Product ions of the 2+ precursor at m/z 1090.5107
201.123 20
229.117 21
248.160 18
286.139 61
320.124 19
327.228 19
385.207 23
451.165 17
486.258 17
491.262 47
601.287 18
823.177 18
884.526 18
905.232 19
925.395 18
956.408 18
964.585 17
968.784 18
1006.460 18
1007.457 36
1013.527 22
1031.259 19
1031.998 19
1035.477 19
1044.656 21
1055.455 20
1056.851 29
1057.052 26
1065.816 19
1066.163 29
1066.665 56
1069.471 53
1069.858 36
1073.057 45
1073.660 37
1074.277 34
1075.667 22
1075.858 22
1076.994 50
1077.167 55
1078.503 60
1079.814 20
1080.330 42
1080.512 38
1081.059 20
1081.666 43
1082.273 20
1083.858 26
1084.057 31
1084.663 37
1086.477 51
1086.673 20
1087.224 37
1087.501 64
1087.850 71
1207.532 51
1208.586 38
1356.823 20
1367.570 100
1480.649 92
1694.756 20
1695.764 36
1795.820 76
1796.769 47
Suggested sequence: DLGVTDVLC(cam)EAC(cam)DQLGWTK 0.99
Theoretical neutral mass: 2178.9926 Da | Explained intensity: 32% | Backbone bonds with an ion: 12 of 18 | From protein: Probable ATP-dependent RNA helicase DDX47 (DDX47, Q9H0S4) | Protein positions: 28-46 | Precursor neutral mass: 2179.007 Da
Ions assigned:
  201.123 a2
  229.117 b2
  248.160 y2
  286.139 b3
  385.207 b4
  486.258 b5
  491.262 y4
  601.287 b6
  1007.457 y8
  1078.503 y9
  1207.532 y10
  1367.570 y11
  1480.649 y12
  1694.756 y14
  1695.764 y14+i
  1795.820 y15

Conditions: Sample source (organism): Homo sapiens. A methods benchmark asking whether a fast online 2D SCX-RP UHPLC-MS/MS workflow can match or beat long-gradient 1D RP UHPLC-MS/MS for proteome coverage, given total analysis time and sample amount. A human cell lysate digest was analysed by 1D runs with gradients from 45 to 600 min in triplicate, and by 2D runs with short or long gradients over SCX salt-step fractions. Experimental condition: material: cell lysate tryptic digest; method: 1D RP UHPLC-MS/MS, 480 min gradient. Protein digestion was performed with trypsin. Peptide fragmentation: HCD.